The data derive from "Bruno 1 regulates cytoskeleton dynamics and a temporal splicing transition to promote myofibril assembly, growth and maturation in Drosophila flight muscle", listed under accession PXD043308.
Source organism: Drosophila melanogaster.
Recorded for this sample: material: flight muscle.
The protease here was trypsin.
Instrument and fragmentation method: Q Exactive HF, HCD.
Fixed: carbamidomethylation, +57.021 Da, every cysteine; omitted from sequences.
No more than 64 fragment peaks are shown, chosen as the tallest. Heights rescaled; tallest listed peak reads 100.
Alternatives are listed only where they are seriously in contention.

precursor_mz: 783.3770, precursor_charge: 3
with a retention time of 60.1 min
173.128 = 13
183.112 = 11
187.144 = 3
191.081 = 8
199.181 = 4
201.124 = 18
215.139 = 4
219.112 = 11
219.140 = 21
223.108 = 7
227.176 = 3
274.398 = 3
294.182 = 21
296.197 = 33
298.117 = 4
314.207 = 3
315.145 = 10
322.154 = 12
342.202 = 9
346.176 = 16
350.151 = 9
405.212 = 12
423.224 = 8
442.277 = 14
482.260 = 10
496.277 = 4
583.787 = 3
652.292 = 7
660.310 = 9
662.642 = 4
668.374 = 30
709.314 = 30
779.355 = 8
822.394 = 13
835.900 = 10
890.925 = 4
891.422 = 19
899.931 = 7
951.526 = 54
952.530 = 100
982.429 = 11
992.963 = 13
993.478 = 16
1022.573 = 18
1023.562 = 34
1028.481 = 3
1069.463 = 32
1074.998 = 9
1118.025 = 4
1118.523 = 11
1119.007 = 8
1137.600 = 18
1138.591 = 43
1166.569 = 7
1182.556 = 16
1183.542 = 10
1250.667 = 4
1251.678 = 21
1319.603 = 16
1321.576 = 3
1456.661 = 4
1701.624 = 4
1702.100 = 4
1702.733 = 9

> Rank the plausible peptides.
LSYWQLTHHLSCLGGGDEFK - 99%

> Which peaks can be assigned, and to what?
{"294.182": "y_2", "423.224": "y_3", "652.292": "y_6", "709.314": "y_7", "822.394": "y_8", "982.429": "y_9", "1069.463": "y_10", "1182.556": "y_11", "1319.603": "y_12", "660.310": "y_12(2+)", "1456.661": "y_13", "779.355": "y_14(2+)", "835.900": "y_15(2+)", "899.931": "y_16(2+)", "992.963": "y_17(2+)", "1118.025": "y_19(2+)", "201.124": "b_2", "1166.569": "b_9", "583.787": "b_9(2+)", "405.212": "y_3-18", "890.925": "y_16-18(2+)", "891.422": "y_16-17(2+)", "183.112": "b_2-18", "346.176": "b_3-18", "173.128": "a_2"}
Further peaks fit a co-eluting peptide: VTILDAPSVPEGPLR [z=2] - b_3 314.207, y_4 442.277, y_6 668.374, y_9 951.526, y_12 1250.667